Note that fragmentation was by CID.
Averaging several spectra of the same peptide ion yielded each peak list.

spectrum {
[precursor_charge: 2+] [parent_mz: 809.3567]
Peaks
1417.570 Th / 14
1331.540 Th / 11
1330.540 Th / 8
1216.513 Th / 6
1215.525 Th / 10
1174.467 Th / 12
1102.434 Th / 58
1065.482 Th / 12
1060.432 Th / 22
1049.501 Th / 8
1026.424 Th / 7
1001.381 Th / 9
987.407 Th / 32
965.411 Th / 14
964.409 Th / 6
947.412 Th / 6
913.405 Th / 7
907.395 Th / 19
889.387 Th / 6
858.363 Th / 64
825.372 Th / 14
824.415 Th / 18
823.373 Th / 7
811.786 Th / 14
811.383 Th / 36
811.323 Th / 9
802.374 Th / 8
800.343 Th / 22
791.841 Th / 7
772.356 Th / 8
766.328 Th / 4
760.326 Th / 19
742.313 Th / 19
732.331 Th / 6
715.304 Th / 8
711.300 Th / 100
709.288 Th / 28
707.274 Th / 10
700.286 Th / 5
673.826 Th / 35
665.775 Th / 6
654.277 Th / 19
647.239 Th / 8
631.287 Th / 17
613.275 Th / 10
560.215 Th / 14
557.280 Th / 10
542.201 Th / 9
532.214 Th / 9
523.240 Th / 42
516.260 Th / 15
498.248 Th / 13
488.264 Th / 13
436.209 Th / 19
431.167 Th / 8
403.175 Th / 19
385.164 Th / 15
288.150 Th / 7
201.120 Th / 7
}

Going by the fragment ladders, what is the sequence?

For the precursor at m/z 809.3567 in charge state 2+, the neutral mass is 1616.699 Da.

y fragments, read from the C-terminus, starting with one water and one proton (19.018):
y? 436.209: +417.191 = an unresolved gap
y? 523.240: +87.031 = S
y? 654.277: +131.037 = M
y? 711.300: +57.023 = G
y? 858.363: +147.063 = F
y? 987.407: +129.044 = E
y? 1102.434: +115.027 = D
y? 1215.525: +113.091 = L/I
y? 1330.540: +115.015 = D
y? 1417.570: +87.030 = S
MH+ exceeds the last y ion by 200.14, corresponding to an unresolved gap

Starting from a proton (1.007), the b series reads from the N-terminus:
b2 201.120: +200.113 = perhaps L/I + S, or T + V (order unknown)
b3 288.150: +87.030 = S
b4 403.175: +115.025 = D
b5 516.260: +113.085 = L/I
b6 631.287: +115.027 = D
b7 760.326: +129.039 = E
b8 907.395: +147.069 = F
b9 964.409: +57.014 = G

These steps get as far as (200.113 Da)SDLDEFGMS(417.191 Da), leaving the gaps open. L is written for L/I.

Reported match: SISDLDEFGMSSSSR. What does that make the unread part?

200.113: SI, 200.116 by calculation
417.191: SSSR, 417.197 by calculation
The peptide's calculated mass is 1616.699 Da.

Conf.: near certain, 99%
Matched peaks: b2 at 201.12; b3 at 288.15; b4-H2O at 385.16; b4 at 403.18; SDLD internal at 431.17; y4 at 436.21; a5 at 488.26; b5-H2O at 498.25; b5 at 516.26; y5 at 523.24; b6-H2O at 613.28; b6 at 631.29; y6 at 654.28; y12++ at 665.78; y13-H2O++ at 700.29; y13++ at 709.29; y7 at 711.30; a7 at 732.33; b7-H2O at 742.31; b7 at 760.33; prec-H2O++ at 800.34; y8 at 858.36; b8-H2O at 889.39; b8 at 907.40; b9 at 964.41; y9 at 987.41; y10 at 1102.43; y11 at 1215.53; y11 13C at 1216.51; y12 at 1330.54; y12 13C at 1331.54; y13 at 1417.57